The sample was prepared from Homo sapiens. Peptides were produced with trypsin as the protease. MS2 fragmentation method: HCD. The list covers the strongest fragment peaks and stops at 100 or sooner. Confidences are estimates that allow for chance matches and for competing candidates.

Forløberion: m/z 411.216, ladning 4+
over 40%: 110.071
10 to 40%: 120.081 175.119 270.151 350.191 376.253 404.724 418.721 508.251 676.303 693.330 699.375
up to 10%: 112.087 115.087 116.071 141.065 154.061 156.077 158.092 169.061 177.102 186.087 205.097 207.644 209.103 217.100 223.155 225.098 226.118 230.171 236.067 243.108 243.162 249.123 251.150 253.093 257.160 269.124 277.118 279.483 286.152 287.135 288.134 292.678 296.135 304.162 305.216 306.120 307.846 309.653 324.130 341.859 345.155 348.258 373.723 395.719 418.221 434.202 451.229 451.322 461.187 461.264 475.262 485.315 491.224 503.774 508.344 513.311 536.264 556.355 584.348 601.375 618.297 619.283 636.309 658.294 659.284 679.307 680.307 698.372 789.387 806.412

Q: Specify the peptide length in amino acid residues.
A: Its length is 12 residues.

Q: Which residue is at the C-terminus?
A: Arginine (R)

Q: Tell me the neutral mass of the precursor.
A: Neutral mass = 4 × (m/z − 1.00728) = 1640.835 Da.

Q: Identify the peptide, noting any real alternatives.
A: [TMTpro]-AHADHIGQGFER
Certainty: 99%

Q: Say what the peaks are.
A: y1 175.119 | y2 304.162 | y3 451.229 | y3^2 226.118 | y4 508.251 | y5 636.309 | y6 693.330 | y7 806.412 | b1 376.253 | b2 513.311 | b2^2 257.160 | b3 584.348 | b3^2 292.678 | b4 699.375 | b4^2 350.191 | b5^2 418.721 | b5^3 279.483 | b6^2 475.262 | b7^2 503.774 | y1-NH3 158.092 | y2-H2O 286.152 | y2-NH3 287.135 | y3-NH3 434.202 | y4-NH3 491.224 | y5-H2O 618.297 | y5-NH3 619.283 | y5-H2O^2 309.653 | y6-NH3 676.303 | y7-NH3 789.387 | a1 348.258 | a2 485.315 | a3 556.355 | internal GF-CO 177.102 | internal GQ 186.087 | internal GF 205.097 | internal HA 209.103 | internal HI-CO 223.155 | internal DH-CO 225.098 | internal GQG 243.108 | internal FE-CO 249.123 | internal HI 251.150 | internal DH 253.093 | internal FE 277.118 | internal HAD 324.130 | internal HADH 461.187 | imm H 110.071 | imm R-NH3 112.087 | imm F 120.081 | whole tag 305.216